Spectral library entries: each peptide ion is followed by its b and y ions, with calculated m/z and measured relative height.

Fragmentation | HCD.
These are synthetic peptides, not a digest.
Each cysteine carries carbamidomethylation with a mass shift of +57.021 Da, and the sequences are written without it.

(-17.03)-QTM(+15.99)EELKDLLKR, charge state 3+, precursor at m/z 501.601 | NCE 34
mz[175.119]=57(y1) mz[208.653]=9(y3++) mz[213.087]=22(b2) mz[265.195]=59(y4++) mz[303.214]=58(y2)
mz[322.708]=23(y5++) mz[360.122]=28(b3) mz[386.756]=55(y6++) mz[416.298]=95(y3) mz[443.298]=76(y7++)
mz[489.165]=24(b4) mz[507.819]=43(y8++) mz[529.382]=56(y4) mz[572.340]=86(y9++) mz[618.208]=10(b5)
mz[644.409]=100(y5) mz[645.858]=31(y10++) mz[696.382]=2(y11++) mz[772.504]=24(y6) mz[885.588]=11(y7)
mz[974.414]=15(b8) mz[1014.631]=2(y8) mz[1087.498]=3(b9)

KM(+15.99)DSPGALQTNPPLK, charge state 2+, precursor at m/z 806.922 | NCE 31
mz[147.113]=7(y1) mz[276.138]=7(b2) mz[357.250]=19(y3) mz[391.165]=9(b3) mz[408.700]=3(b8++)
mz[454.302]=100(y4) mz[478.197]=11(b4) mz[523.253]=2(b10++) mz[568.345]=19(y5) mz[580.274]=2(b11++)
mz[628.801]=2(b12++) mz[632.271]=2(b6) mz[669.393]=13(y6) mz[703.308]=6(b7) mz[742.874]=2(y14++)
mz[797.452]=13(y7) mz[816.392]=6(b8) mz[910.536]=13(y8) mz[944.451]=6(b9) mz[1038.594]=8(y10)
mz[1045.498]=3(b10) mz[1135.647]=60(y11) mz[1159.541]=23(b11) mz[1222.679]=20(y12) mz[1256.594]=2(b12)
mz[1337.706]=17(y13) mz[1466.731]=2(b14)

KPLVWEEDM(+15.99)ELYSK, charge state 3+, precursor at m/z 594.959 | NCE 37
mz[147.113]=44(y1) mz[199.108]=4(y3++) mz[226.155]=27(b2) mz[234.145]=94(y2) mz[312.697]=2(b5++)
mz[339.239]=37(b3) mz[393.689]=2(y6++) mz[397.208]=87(y3) mz[438.307]=100(b4) mz[510.292]=41(y4)
mz[624.387]=46(b5) mz[639.335]=36(y5) mz[753.429]=25(b6) mz[786.370]=13(y6) mz[882.472]=7(b7)
mz[901.397]=12(y7) mz[997.499]=12(b8) mz[1030.440]=6(y8) mz[1159.482]=2(y9) mz[1273.577]=4(b10)

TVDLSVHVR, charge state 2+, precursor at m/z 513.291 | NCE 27
mz[175.119]=12(y1) mz[201.123]=26(b2) mz[274.187]=3(y2) mz[316.150]=22(b3) mz[355.719]=3(y6++)
mz[411.246]=11(y3) mz[413.233]=17(y7++) mz[462.767]=8(y8++) mz[510.315]=9(y4) mz[597.347]=29(y5)
mz[710.431]=17(y6) mz[752.394]=3(b7) mz[825.458]=100(y7)

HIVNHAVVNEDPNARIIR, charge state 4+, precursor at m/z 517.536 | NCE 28
mz[175.119]=5(y1) mz[251.150]=8(b2) mz[301.164]=50(b5++) mz[336.682]=54(b6++) mz[386.217]=24(b7++)
mz[420.264]=100(y7++) mz[435.751]=4(b8++) mz[464.262]=11(b4) mz[477.778]=5(y8++) mz[492.772]=3(b9++)
mz[535.294]=6(y14+++) mz[542.299]=5(y9++) mz[557.294]=2(b10++) mz[573.308]=3(y15+++) mz[599.320]=29(y10++)
mz[601.320]=7(b5) mz[606.331]=6(y16+++) mz[614.807]=12(b11++) mz[644.025]=8(y17+++) mz[648.855]=52(y11++)
mz[672.358]=3(b6) mz[698.389]=50(y12++) mz[733.907]=13(y13++) mz[771.426]=4(b7)

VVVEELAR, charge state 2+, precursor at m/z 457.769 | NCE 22
mz[199.144]=49(b2) mz[246.156]=2(y2) mz[298.213]=6(b3) mz[358.701]=16(y6++) mz[359.240]=2(y3)
mz[408.235]=3(y7++) mz[427.255]=2(b4) mz[488.283]=10(y4) mz[617.325]=26(y5) mz[716.394]=100(y6)
mz[815.462]=7(y7)

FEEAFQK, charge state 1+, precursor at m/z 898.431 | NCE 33
mz[147.113]=14(y1) mz[275.171]=40(y2) mz[277.118]=100(b2) mz[406.161]=77(b3) mz[422.240]=57(y3)
mz[477.198]=75(b4) mz[493.277]=41(y4) mz[622.320]=29(y5) mz[624.266]=16(b5) mz[751.362]=7(y6)
mz[752.325]=4(b6)

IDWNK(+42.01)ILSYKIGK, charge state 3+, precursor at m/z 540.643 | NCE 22
mz[204.134]=1(y2) mz[229.118]=20(b2) mz[348.208]=3(y6++) mz[350.177]=3(b5++) mz[404.750]=4(y7++)
mz[406.719]=2(b6++) mz[415.198]=1(b3) mz[445.313]=1(y4) mz[461.292]=3(y8++) mz[463.261]=1(b7++)
mz[546.345]=4(y9++) mz[603.366]=14(y10++) mz[608.377]=3(y5) mz[695.409]=13(y6) mz[696.406]=100(y11++)
mz[699.346]=7(b5) mz[753.919]=90(y12++) mz[808.493]=9(y7) mz[812.430]=7(b6) mz[921.577]=2(y8)